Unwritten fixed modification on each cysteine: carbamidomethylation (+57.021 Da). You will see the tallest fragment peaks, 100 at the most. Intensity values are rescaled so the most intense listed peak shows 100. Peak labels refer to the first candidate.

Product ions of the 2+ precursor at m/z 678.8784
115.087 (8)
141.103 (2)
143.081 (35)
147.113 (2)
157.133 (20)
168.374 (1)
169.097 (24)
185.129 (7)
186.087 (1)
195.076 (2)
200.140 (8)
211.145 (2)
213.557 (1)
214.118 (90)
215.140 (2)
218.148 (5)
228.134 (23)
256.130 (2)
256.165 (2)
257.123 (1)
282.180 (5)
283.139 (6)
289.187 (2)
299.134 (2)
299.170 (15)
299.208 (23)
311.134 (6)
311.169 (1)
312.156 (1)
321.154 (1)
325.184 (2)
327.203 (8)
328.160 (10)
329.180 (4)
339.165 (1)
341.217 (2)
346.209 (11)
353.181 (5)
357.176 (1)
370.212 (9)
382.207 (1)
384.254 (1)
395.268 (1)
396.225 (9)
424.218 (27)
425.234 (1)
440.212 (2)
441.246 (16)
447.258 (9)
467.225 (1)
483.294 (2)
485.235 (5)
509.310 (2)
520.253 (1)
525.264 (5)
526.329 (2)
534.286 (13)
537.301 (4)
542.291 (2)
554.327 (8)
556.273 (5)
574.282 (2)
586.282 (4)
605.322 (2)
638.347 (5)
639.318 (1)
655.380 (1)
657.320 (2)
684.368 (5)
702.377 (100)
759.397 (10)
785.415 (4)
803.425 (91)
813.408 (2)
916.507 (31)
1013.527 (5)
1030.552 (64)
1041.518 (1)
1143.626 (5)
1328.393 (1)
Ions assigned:
147.113,y1 +K
218.148,y2 +A
289.187,y3 +A
346.209,y4 +G
447.258,y5 +T
534.286,y6 +S
605.322,y7 +A
702.377,y8 +P
803.425,y9 +T
916.507,y10 +I
1030.552,y11 +N
1143.626,y12 +I
143.081,b2 +AA
214.118,b3 +A
327.203,b4 +I
441.246,b5 +N
554.327,b6 +I
655.380,b7 +T
200.140,y2-H2O
329.180,y4-NH3
684.368,y8-H2O
785.415,y9-H2O
1013.527,y11-NH3
424.218,b5-NH3
537.301,b6-NH3
638.347,b7-NH3
115.087,a2
299.208,a4
141.103,int. PA-CO
157.133,int. AI-CO
169.097,int. PA
185.129,int. AI
215.140,int. IT
228.134,int. IN
256.130,int. PAS
256.165,int. AAI
299.170,int. AIN
341.217,int. INI
357.176,int. TPAS
485.235,int. PASTGA
Hits:
1. AAAINITPASTGAAK [99%]
Chemical formula: C58H101N17O20 | Calculated monoisotopic mass: 1355.7409 Da | Precursor mass error: +1.0 ppm | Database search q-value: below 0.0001 | Protein: Type I glyceraldehyde-3-phosphate dehydrogenase (gap, A0ACD4B9X8) | Residues: 201-215 | Residues whose order the peaks leave open: none

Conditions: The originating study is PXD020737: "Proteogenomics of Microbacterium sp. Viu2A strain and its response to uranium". organism=Microbacterium sp. Conditions of this sample: strain: Viu2A. The proteins underwent trypsin digestion. Tandem mass spectra were obtained on Q Exactive HF.